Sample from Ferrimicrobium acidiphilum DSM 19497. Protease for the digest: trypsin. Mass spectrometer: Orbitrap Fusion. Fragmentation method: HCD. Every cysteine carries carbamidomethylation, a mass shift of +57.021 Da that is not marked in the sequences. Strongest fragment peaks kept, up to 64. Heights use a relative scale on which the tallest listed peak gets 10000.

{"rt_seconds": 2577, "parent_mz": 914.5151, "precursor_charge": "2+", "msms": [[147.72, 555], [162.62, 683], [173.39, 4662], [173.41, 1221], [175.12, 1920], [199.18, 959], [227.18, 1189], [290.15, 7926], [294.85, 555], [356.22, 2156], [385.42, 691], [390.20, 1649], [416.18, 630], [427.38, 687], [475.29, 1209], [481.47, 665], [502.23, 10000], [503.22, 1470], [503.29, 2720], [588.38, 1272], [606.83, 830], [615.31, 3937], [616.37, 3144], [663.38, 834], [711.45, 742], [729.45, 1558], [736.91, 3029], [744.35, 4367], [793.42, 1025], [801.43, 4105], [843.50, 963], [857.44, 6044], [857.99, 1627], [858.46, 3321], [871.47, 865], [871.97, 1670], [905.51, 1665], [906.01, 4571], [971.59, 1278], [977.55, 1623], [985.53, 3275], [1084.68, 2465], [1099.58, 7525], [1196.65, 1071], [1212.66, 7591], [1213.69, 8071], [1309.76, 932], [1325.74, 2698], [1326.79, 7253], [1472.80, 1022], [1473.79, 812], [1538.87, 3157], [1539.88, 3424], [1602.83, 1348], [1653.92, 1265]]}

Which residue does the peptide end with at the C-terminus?
That is arginine (R).

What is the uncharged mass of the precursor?
1827.016 Da; that is (m/z − 1.00728) times 2.

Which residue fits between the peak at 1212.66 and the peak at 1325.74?
Here the gap is 113.08, a match for leucine or isoleucine (L/I) with its residue mass of 113.08.

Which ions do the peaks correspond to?
175.12 [y1], 199.18 [a2], 227.18 [b2], 290.15 [y2], 356.22 [b3], 390.20 [LEF internal], 475.29 [a4], 502.23 [y4], 503.29 [b4], 588.38 [a5], 606.83 [y10^2], 615.31 [y5], 616.37 [b5], 663.38 [y11^2], 711.45 [b6-H2O], 729.45 [b6], 736.91 [y12^2], 744.35 [y6], 801.43 [y13^2], 843.50 [b7], 857.44 [y7], 905.51 [prec-H2O^2], 906.01 [prec-NH3^2], 971.59 [b8], 985.53 [y8], 1084.68 [b9], 1099.58 [y9], 1212.66 [y10], 1325.74 [y11], 1326.79 [b11], 1472.80 [y12], 1538.87 [b13], 1539.88 [b13 M+1], 1653.92 [b14]

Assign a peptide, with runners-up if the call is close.
ILEFLLNKLEIPDDR, very strong